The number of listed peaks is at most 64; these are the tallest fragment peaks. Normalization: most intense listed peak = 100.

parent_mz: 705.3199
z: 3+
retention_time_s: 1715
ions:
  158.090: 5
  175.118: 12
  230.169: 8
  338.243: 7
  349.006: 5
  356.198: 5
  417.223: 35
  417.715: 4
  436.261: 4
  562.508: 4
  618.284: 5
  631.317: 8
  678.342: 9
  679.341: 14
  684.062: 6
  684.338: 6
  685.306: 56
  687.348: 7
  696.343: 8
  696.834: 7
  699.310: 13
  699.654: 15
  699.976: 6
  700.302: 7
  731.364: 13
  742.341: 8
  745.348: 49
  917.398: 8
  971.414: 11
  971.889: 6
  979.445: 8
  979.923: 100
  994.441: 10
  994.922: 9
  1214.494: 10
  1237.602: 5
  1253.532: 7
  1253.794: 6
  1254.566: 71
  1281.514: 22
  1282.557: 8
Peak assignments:
ion	m/z
y1-NH3	158.090
y1	175.118
b5 2+	417.223
y7	631.317
b10 2+	685.306
precursor-H2O 3+	699.310
precursor-NH3 3+	699.654
b12 2+	742.341
y9	745.348
y11	917.398
b9	1254.566
y14	1281.514
Leading candidate: (tmtpro)-AREGDC(cam)GFGDGGPSGASGR
How sure: 0.90
Modified residues: a TMTpro tag on the N-terminus and carbamidomethylation on C6; Calculated monoisotopic mass: 2112.9568 Da; Mass error: -8.9 ppm; Backbone bonds with an ion: 6 of 18; Source protein: Carboxypeptidase D (CPD, O75976); Measured neutral mass: 2112.938 Da; Residues whose order the peaks leave open: A1-D5, C6-F8, P13-G18

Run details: Organisms in this study: Homo sapiens and Bos taurus. Digestion of the proteins employed trypsin. For these measurements the instrument was Orbitrap Ascend and fragmentation was done by HCD.